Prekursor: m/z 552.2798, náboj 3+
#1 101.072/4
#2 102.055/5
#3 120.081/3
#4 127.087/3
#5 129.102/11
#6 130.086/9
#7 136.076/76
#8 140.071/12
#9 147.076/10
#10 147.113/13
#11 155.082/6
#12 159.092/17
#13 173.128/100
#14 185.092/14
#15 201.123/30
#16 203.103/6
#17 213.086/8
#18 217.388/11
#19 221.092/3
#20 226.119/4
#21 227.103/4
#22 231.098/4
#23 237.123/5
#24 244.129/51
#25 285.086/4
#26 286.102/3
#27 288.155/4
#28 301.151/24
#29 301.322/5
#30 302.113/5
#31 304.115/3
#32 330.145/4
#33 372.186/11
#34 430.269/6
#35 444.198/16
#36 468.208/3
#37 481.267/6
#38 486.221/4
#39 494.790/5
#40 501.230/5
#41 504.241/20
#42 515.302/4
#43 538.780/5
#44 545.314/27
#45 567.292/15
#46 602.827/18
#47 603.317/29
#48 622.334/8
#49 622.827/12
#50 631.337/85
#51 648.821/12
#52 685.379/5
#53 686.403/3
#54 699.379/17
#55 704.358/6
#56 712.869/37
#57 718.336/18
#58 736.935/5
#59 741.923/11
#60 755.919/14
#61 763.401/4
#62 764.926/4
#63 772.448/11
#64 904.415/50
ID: ETYGDTEAICRRLK, 99%
Mods: none
Molecular formula: C69H115N21O24S
Calculated monoisotopic mass: 1653.8145 Da
Explained intensity: 36%
Bonds covered: 7 of 13
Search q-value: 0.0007
Measured neutral mass: 1653.818 Da
Ions assigned: y1 at 147.113, y7^2+ at 430.269, y8^2+ at 494.790, y9^2+ at 545.314, y10^2+ at 602.827, y11^2+ at 631.337, y12^2+ at 712.869, b2 at 231.098, y1-H2O at 129.102, y1-NH3 at 130.086, y11-H2O^2+ at 622.334, y11-NH3^2+ at 622.827, y12-NH3^2+ at 704.358, b2-H2O at 213.086, a1 at 102.055, a2 at 203.103, immonium Y at 136.076

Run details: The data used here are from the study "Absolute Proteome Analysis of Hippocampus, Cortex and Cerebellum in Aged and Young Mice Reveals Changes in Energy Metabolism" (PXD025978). Organism of origin: Mus musculus. Sample details: strain: C57BL/10J; extract: SDS lysate, MED FASP LysC and trypsin digest. Protease: trypsin. The spectra come from Q Exactive HF, and fragmentation was by HCD.